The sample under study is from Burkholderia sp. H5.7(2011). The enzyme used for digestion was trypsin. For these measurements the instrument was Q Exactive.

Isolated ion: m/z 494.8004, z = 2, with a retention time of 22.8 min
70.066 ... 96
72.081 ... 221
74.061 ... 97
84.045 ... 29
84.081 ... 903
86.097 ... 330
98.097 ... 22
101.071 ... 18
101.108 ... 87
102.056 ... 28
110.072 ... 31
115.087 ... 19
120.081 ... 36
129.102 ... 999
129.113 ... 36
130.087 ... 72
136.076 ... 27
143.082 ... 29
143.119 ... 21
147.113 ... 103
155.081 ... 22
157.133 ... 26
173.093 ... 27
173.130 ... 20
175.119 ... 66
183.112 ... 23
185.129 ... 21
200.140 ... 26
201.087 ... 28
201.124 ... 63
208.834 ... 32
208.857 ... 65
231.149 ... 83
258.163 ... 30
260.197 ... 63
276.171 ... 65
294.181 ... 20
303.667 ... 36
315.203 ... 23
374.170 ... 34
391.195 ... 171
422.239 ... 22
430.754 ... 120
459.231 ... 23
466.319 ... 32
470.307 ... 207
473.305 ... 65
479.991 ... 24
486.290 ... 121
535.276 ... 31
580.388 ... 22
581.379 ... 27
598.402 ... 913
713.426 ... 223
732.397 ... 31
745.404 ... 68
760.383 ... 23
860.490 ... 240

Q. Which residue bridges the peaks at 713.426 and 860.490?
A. For a gap of 147.064, the match is phenylalanine (F), with residue mass 147.068.

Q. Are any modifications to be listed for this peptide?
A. No, nothing to report.

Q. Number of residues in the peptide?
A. Peptide length = 8 residues.

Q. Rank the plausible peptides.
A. KFDPVVRK (0.95)

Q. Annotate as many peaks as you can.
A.
ion	m/z
imm. P	70.066
imm. V	72.081
imm. K-NH3	84.081
a(1)	101.108
imm. F	120.081
y(1)-H2O	129.102
imm. R	129.113
y(1)-NH3	130.087
y(1)	147.113
b(2)-H2O	258.163
b(2)	276.171
b(3)-NH3	374.170
b(3)	391.195
y(7)-NH3²⁺	422.239
y(7)²⁺	430.754
p-NH3²⁺	486.290
y(5)-NH3	581.379
y(5)	598.402
y(6)	713.426
y(7)	860.490

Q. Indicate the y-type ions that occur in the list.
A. y1, y5, y6 and y7.